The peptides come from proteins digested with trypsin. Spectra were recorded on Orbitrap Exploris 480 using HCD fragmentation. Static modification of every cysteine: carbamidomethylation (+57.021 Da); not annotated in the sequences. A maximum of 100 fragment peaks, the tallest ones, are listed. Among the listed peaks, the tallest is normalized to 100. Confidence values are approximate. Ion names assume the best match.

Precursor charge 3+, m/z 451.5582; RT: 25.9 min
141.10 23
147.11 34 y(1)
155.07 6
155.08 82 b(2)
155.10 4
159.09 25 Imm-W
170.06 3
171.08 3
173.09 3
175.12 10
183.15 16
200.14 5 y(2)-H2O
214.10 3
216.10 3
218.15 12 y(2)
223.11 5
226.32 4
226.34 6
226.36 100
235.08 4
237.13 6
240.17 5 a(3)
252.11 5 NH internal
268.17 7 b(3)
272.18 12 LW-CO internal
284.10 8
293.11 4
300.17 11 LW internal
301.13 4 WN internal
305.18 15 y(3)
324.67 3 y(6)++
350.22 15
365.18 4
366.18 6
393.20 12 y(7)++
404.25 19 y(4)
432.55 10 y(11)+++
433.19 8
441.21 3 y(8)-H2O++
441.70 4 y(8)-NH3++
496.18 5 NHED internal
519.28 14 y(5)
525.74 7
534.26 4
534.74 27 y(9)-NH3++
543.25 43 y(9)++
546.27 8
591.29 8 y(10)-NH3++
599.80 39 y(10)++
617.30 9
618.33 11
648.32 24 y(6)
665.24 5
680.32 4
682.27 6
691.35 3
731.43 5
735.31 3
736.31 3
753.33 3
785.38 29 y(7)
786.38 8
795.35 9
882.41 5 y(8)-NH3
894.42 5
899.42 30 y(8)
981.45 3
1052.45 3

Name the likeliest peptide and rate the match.
GPLWNHEDVSAK
Assignment confidence: near certain, 99%
Alternatives: none in contention